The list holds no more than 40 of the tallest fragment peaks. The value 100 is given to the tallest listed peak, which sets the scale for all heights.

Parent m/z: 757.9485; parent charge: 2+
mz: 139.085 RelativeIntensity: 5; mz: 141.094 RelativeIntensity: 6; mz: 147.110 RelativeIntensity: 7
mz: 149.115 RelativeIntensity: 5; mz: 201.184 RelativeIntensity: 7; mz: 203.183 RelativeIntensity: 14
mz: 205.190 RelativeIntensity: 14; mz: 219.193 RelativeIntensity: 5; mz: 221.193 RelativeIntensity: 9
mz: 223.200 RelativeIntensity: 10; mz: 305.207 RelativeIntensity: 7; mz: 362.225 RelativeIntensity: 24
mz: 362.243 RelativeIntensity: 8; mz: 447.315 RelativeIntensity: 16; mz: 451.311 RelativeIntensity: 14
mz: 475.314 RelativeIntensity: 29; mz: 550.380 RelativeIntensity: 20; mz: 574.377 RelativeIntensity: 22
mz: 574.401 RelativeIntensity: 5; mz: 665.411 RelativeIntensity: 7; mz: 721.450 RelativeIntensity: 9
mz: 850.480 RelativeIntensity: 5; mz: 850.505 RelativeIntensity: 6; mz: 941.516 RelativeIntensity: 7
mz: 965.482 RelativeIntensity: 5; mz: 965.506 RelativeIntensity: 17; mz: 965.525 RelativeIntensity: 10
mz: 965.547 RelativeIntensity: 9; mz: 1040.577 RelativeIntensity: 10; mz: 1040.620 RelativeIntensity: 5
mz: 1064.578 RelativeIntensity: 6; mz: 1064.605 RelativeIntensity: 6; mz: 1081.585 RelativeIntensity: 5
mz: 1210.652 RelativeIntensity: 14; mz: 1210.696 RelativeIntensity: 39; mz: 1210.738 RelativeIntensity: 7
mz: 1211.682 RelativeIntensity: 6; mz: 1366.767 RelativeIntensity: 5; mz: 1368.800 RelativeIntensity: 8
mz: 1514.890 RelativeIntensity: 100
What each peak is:
  451.311 y1 +K(+304.21)
  550.380 y2 +V
  665.411 y3 +D
  941.516 y5 +FE
  1040.577 y6 +V
  362.225 b1 +(+304.21)-G
  475.314 b2 +I
  574.377 b3 +V
  721.450 b4 +F
  850.505 b5 +E
  965.525 b6 +D
  1064.605 b7 +V
  447.315 a2
  1514.890 p
Top candidate: (+304.21)-GIVFEDVK(+304.21)
Confidence in the match: firm
Formula: C56[13C]14H115N15[15N]2O19; Theoretical neutral mass: 1513.8966 Da; Mass error: -9.3 ppm; Matched intensity: 54%; Cleavages seen: 7 of 7; Species: Felis catus

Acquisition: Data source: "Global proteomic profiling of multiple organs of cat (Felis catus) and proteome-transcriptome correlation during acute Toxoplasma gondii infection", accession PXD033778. Material from Felis catus was analysed. Conditions of this sample: time: 7 days post-infection. The enzyme used for digestion was trypsin. The mass spectrometer used for acquisition was TripleTOF 5600.